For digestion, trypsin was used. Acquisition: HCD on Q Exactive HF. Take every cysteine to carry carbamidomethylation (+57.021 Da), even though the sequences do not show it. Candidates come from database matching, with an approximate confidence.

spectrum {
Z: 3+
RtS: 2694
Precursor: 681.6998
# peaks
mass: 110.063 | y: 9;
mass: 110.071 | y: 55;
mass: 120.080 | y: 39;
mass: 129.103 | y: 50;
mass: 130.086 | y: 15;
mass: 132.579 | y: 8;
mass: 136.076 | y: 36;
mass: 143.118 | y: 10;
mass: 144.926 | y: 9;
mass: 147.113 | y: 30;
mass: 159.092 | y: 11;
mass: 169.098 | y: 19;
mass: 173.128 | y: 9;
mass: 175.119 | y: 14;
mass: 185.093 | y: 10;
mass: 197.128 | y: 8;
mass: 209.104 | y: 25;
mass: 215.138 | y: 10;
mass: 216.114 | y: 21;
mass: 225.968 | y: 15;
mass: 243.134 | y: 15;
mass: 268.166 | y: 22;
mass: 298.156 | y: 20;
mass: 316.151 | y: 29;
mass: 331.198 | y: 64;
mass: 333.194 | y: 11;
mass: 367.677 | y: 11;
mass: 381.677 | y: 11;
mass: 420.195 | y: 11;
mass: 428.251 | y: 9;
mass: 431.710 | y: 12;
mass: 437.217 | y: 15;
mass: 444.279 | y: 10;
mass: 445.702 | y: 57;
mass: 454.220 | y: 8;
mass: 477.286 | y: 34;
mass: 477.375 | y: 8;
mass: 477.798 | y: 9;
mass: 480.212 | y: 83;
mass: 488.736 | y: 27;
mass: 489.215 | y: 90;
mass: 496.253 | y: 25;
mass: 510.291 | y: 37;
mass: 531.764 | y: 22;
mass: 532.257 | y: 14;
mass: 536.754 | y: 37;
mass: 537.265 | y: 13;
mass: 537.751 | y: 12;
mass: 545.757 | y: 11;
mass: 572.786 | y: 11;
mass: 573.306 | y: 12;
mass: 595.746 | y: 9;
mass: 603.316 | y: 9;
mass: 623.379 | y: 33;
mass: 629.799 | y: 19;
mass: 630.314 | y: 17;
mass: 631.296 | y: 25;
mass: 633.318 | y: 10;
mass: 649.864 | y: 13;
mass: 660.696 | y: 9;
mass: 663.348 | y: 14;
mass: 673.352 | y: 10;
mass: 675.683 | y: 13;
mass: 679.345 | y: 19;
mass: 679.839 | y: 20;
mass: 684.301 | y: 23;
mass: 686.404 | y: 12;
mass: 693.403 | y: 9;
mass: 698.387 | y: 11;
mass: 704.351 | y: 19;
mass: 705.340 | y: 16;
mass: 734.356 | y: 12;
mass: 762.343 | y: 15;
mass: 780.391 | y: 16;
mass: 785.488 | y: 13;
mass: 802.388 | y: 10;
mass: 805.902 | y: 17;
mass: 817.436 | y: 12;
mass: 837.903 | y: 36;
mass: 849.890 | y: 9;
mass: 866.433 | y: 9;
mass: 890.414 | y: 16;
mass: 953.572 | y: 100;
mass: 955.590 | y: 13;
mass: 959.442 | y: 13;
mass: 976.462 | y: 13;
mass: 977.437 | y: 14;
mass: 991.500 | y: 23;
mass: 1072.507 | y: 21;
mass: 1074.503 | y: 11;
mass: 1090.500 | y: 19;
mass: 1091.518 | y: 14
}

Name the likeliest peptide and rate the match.
HAIDGHMQSIPAVLEIPSK
Confidence in the match: 90%

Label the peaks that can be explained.
953.57 is y9; 489.22 is b9^2+; 480.21 is b9-18^2+; 331.20 is y3; 445.70 is b8^2+; 110.07 is immonium H; 129.10 is y1-18; 510.29 is internal-PAVLE; 536.75 is b10-18^2+; 477.29 is y9^2+; 623.38 is internal-PAVLEI; 147.11 is y1; 316.15 is b6^2+; 209.10 is b2; 631.30 is b6; 268.17 is internal-PAV; 1072.51 is b10-18; 679.35 is b13^2+; 629.80 is b12^2+; 1090.50 is b10; 169.10 is internal-PA; 130.09 is y1-17; 437.22 is b4; 762.34 is b7; 243.13 is internal-LE; 977.44 is b9; 675.68 is prec-18^3+; 785.49 is y7; 686.40 is y6; 381.68 is b7^2+; 698.39 is y13-17^2+; 545.76 is b10^2+; 444.28 is y4; 215.14 is internal-LE-28; 185.09 is internal-PS

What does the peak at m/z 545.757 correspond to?
You are looking at b10^2+ at m/z 545.757, which corresponds to the first 10 residues (HAIDGHMQSI), charge 2+.

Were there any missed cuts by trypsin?
No missed sites.

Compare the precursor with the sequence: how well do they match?
The calculated m/z is 681.6946, so the error is +7.7 ppm.